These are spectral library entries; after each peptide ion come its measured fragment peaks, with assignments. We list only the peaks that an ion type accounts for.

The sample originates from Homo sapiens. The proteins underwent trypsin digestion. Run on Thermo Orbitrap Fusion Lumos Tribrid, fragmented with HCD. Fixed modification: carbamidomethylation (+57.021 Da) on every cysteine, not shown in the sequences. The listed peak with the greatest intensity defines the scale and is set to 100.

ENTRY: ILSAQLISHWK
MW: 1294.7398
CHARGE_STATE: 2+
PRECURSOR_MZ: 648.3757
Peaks
101.071, 26 <Imm-Q>
110.071, 64 <Imm-H>
129.102, 29 <y1-H2O>
130.086, 19 <y1-NH3>
147.113, 21 <y1>
199.180, 100 <a2>
227.174, 40 <b2>
333.191, 30 <y2>
400.220, 35 <internal-LSAQ>
470.249, 40 <y3>
513.302, 18 <b5>
557.285, 54 <y4>
670.369, 32 <y5>
783.448, 29 <y6>
1069.577, 45 <y9>
//
Confidence: confident

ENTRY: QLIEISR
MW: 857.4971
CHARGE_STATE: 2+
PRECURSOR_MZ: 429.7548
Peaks
84.044, 9 <Imm-E-H2O>
86.096, 100 <Imm-L/I>
101.070, 5 <a1>
102.054, 3 <Imm-E>
112.086, 3 <Imm-R-NH3>
158.092, 5 <y1-NH3>
175.118, 15 <y1>
214.154, 13 <a2>
224.138, 13 <b2-H2O>
225.122, 3 <b2-NH3>
242.149, 3 <b2>
245.124, 11 <y2-NH3>
262.150, 10 <y2>
337.221, 1 <b3-H2O>
338.207, 2 <b3-NH3>
356.218, 2 <internal-LIE>
357.222, 3 <y3-H2O>
358.209, 2 <y3-NH3>
375.235, 21 <y3>
420.751, 5 <precursor-H2O 2+>
466.262, 1 <b4-H2O>
486.266, 6 <y4-H2O>
504.277, 26 <y4>
599.353, 2 <y5-H2O>
617.361, 22 <y5>
730.439, 2 <y6>
//
Confidence: confident

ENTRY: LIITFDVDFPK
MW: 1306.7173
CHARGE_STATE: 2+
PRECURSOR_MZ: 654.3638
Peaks
120.081, 13 <Imm-F>
129.102, 6 <y1-H2O>
147.112, 6 <y1>
187.144, 9 <internal-IT-CO>
197.129, 4 <internal-IT-H2O>
199.180, 100 <a2>
215.139, 10 <internal-IT>
221.129, 5 <internal-TF-CO>
226.155, 7 <y2-H2O>
227.175, 42 <b2>
244.165, 42 <y2>
249.124, 4 <internal-TF>
263.103, 7 <internal-FD>
330.128, 6 <internal-DVD>
364.151, 12 <internal-TFD>
391.235, 24 <y3>
463.216, 5 <internal-TFDV>
477.195, 6 <internal-FDVD>
506.263, 11 <y4>
605.329, 16 <y5>
720.358, 14 <y6>
867.427, 13 <y7>
968.474, 27 <y8>
1081.547, 8 <y9>
//
Confidence: confident